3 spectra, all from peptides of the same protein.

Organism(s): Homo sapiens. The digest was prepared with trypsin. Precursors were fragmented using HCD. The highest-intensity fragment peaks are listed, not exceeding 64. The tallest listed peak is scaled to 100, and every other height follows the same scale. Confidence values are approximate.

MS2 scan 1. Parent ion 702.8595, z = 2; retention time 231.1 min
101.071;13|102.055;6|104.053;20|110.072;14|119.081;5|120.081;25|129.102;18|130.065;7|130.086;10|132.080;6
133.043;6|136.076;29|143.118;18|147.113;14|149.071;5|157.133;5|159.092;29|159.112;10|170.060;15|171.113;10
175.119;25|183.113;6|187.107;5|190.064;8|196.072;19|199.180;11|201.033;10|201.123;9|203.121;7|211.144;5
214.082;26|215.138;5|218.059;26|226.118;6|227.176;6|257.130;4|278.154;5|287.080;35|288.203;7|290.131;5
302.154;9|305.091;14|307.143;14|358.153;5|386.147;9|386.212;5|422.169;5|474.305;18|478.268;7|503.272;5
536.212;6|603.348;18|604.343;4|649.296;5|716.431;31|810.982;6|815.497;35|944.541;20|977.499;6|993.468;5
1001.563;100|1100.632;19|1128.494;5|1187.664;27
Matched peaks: 175.119 = y1 +R, 288.203 = y2 +L, 474.305 = y4 +SV, 603.348 = y5 +Q(+0.98), 716.431 = y6 +L, 815.497 = y7 +V, 944.541 = y8 +E, 1001.563 = y9 +G, 1100.632 = y10 +V, 1187.664 = y11 +S, 218.059 = b2 +GC(+57.02), 305.091 = b3 +S, 287.080 = b3-H2O, 386.147 = b4-H2O, 190.064 = a2, 159.112 = SV-CO internal, 187.107 = SV internal, 102.055 = immonium E, 133.043 = immonium C(cam)
Top hit: GC(+57.02)SVGEVLQ(+0.98)SVLR
Certainty: very strong

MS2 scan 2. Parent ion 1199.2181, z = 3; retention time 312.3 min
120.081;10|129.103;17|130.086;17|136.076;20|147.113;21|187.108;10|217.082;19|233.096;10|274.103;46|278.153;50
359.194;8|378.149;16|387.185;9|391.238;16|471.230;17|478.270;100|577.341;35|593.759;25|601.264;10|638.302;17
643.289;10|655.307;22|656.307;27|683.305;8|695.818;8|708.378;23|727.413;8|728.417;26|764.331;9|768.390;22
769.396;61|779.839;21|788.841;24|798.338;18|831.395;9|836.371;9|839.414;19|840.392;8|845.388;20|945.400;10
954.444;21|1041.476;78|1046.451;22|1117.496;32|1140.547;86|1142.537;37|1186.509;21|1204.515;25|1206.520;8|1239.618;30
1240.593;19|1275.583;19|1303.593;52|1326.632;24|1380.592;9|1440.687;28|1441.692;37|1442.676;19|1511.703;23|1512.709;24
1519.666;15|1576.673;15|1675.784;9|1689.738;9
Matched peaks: 147.113 = y1 +K, 278.153 = y2 +M, 391.238 = y3 +I, 478.270 = y4 +S, 577.341 = y5 +V, 708.378 = y6 +M, 839.414 = y7 +M, 954.444 = y8 +D, 1041.476 = y9 +S, 1140.547 = y10 +V, 1239.618 = y11 +V, 1326.632 = y12 +S, 1440.687 = y13 +N, 1511.703 = y14 +A, 1275.583 = y24²⁺, 471.230 = b4, 683.305 = b6 +PD, 798.338 = b7 +D, 945.400 = b8 +F, 1046.451 = b9 +T, 1117.496 = b10 +A, 1204.515 = b11 +S, 1303.593 = b12 +V, 695.818 = b13²⁺ +S, 1519.666 = b14 +E, 1576.673 = b15 +G, 788.841 = b15²⁺, 845.388 = b16²⁺ +I, 129.103 = y1-H2O, 130.086 = y1-NH3, 655.307 = y12-NH3²⁺, 1186.509 = b11-H2O, 593.759 = b11-H2O²⁺, 643.289 = b12-H2O²⁺, 779.839 = b15-H2O²⁺, 836.371 = b16-H2O²⁺, 187.108 = SV internal, 217.082 = SE internal, 233.096 = MT internal, 274.103 = SEG internal, 359.194 = TASV internal, 387.185 = SEGI internal, 120.081 = immonium F, 136.076 = immonium Y, 1441.692 = y13 M+1, 1512.709 = y14 M+1
Top hit: GQERPDDFTASVSEGIMTYANSVVSDMMVSIMK
Certainty: very strong

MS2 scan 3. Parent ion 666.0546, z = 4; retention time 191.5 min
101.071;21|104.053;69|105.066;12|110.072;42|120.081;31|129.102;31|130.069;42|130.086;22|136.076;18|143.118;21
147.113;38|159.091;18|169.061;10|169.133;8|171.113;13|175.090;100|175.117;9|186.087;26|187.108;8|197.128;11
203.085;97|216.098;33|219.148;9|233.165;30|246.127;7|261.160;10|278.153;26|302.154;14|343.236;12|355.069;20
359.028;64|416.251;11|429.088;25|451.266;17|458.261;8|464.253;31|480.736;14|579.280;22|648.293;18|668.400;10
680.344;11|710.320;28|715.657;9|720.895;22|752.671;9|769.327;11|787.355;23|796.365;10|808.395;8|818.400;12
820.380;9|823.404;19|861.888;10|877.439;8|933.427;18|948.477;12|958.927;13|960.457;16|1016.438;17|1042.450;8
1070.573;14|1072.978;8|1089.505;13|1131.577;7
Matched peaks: 147.113 = y1 +K, 278.153 = y2 +M, 464.253 = y4 +SV, 579.280 = y5 +N(+0.98), 710.320 = y6 +M, 823.404 = y7 +L, 960.457 = y8 +H, 480.736 = y8²⁺, 1089.505 = y9 +E, 796.365 = y14²⁺, 861.888 = y15²⁺ +M, 958.927 = y17²⁺ +GH, 1016.438 = y18²⁺ +D, 1072.978 = y19²⁺ +I, 715.657 = y19³⁺, 787.355 = y21³⁺ +SQ, 820.380 = y22³⁺ +V, 203.085 = b2 +MA, 302.154 = b3 +V, 129.102 = y1-H2O, 130.086 = y1-NH3, 175.090 = a2, 143.118 = AV-CO internal, 171.113 = AV internal, 186.087 = GQ internal, 187.108 = VS internal, 216.098 = SQ internal, 101.071 = immonium Q, 104.053 = immonium M, 110.072 = immonium H
Top hit: MAVSQIDGHMSGQMVEHLMN(+0.98)SVMK
Certainty: very strong

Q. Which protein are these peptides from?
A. A-kinase anchor protein 3 (AKAP3, O75969).

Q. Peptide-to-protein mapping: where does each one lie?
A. GQERPDDFTASVSEGIMTYANSVVSDMMVSIMK (270-302), MAVSQIDGHMSGQMVEHLMNSVMK (656-679), GCSVGEVLQSVLR (814-826).

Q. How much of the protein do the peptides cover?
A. 70/853 residues (8%).